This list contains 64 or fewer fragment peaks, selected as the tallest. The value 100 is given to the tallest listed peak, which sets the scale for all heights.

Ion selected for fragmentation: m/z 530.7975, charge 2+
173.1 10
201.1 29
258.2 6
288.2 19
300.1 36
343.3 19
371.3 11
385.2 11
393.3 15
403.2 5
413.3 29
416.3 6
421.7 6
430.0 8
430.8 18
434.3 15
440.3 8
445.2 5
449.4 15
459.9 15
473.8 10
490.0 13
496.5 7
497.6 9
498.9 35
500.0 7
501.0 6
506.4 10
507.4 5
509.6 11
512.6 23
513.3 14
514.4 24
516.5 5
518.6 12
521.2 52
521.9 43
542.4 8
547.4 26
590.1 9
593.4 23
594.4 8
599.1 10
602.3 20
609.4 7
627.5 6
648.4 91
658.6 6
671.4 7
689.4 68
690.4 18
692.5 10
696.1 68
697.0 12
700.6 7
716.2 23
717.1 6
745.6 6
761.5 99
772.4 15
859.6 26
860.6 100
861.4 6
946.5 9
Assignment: AEVITIDATK
Probability correct: 0.99
Modifications: none | Calculated monoisotopic mass: 1059.5812 Da | Mass error: -0.7 ppm | Share of listed intensity explained: 44% | Precursor neutral mass: 1059.580 Da
Labelled peaks: 434.3 [y4], 547.4 [y5], 648.4 [y6], 761.5 [y7], 860.6 [y8], 430.8 [y8++], 201.1 [b2], 300.1 [b3], 413.3 [b4], 514.4 [b5], 627.5 [b6], 416.3 [y4-H2O], 496.5 [b5-H2O], 609.4 [b6-H2O], 173.1 [a2], 385.2 [a4], 521.9 [parent-H2O++], 861.4 [y8 M+1]

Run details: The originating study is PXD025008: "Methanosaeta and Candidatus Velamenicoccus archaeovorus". The sample: run type: fraction series; organism: Methanosaeta and Candidatus Velamenicoccus archaeovorus (enrichment culture); material: cells; medium: methanogenic medium with limonene as carbon source; fraction: gel slice 10. Peptides were produced with trypsin as the protease. Instrument: LTQ Orbitrap Velos (fragmentation by CID). Fragment tolerance: 0.5 m/z.